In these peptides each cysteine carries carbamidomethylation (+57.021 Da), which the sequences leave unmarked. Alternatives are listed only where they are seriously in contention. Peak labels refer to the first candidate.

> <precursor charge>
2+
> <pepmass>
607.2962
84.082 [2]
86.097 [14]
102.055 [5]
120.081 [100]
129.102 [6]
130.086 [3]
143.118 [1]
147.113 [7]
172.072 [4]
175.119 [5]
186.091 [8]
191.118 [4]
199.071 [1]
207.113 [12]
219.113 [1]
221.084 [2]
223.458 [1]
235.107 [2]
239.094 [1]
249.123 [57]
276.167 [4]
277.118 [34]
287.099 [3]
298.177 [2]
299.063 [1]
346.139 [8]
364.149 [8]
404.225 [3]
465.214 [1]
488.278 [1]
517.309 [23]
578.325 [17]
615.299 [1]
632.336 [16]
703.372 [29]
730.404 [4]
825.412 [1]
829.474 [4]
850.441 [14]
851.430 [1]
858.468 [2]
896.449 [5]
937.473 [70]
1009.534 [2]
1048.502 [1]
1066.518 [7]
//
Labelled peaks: y1+ +R (175.119) | y2+ +T (276.167) | y3+ +Q (404.225) | y4+ +L (517.309) | y5+ +D (632.336) | y6+ +A (703.372) | y7+ +F (850.441) | y8+ +S (937.473) | y9+ +E (1066.518) | b2+ +FE (277.118) | b3+ +S (364.149) | y9-H2O+ (1048.502) | b3-H2O+ (346.139) | a2+ (249.123) | internal FA-CO (191.118) | internal SF-CO (207.113) | internal FA (219.113) | internal SF (235.107) | L/I immonium (86.097) | E immonium (102.055) | F immonium (120.081)
Top hit: FESFADLQTR [99%]
PTMs: none; Theoretical neutral mass: 1212.5775 Da; Precursor mass error: +0.3 ppm; Share of listed intensity explained: 84%; Backbone bonds with an ion: 9 of 9; Protein: RNA-binding protein (NVIE_028470, A0A060HUK8); Position in protein: 75-84

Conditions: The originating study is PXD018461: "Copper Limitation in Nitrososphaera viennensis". The specimen is from Nitrososphaera viennensis EN76. Sample conditions: strain: EN76; material: cells; treatment: copper limitation (TETA chelator); time: 13 days; extract: TRIzol protein extract. Peptides were produced with trypsin as the protease. Run on Q Exactive Plus. Fragment m/z values are singly charged equivalents where a charge could be assigned, and as recorded otherwise.